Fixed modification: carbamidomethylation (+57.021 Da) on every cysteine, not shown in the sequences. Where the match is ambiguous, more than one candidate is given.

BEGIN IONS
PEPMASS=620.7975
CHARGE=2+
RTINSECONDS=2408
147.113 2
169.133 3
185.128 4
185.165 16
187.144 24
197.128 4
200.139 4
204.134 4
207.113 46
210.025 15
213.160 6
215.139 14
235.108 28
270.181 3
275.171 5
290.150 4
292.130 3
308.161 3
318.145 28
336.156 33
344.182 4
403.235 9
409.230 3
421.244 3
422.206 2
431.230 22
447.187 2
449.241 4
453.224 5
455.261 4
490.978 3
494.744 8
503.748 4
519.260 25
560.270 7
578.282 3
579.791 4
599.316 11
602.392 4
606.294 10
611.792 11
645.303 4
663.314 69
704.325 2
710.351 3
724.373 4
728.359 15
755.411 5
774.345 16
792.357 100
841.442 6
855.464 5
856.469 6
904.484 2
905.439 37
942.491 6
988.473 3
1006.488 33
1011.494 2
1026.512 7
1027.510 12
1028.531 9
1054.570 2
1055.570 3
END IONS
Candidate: SFTIEGSPM[Oxidation]AGK (99%)
Mods: oxidation on M9
Monoisotopic mass: 1239.5805 Da
Matched intensity: 81%
Protein: Trk system potassium uptake protein TrkA (cbdbA37, A0A916KL77)
Measured neutral mass: 1239.580 Da
Peak labels: 147.11 = y1; 204.13 = y2; 275.17 = y3; 422.21 = y4; 519.26 = y5; 606.29 = y6; 663.31 = y7; 792.36 = y8; 905.44 = y9; 453.22 = y9^2; 1006.49 = y10; 503.75 = y10^2; 235.11 = b2; 336.16 = b3; 449.24 = b4; 578.28 = b5; 455.26 = y5-64; 599.32 = y7-64; 645.30 = y7-18; 728.36 = y8-64; 774.35 = y8-18; 841.44 = y9-64; 942.49 = y10-64; 988.47 = y10-18; 494.74 = y10-18^2; 318.15 = b3-18; 431.23 = b4-18; 560.27 = b5-18; 704.33 = b7-18; 207.11 = a2; 308.16 = a3; 421.24 = a4; 611.79 = parent-18^2; 187.14 = internal-TI-28; 197.13 = internal-TI-18; 215.14 = internal-TI; 344.18 = internal-TIE

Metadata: Derived from Dehalococcoides mccartyi CBDB1. Sample conditions: strain: CBDB1; material: cells; medium: carbonate-buffered synthetic medium with acetate, hydrogen and 1,2,3-trichlorobenzene. The sample was digested using trypsin.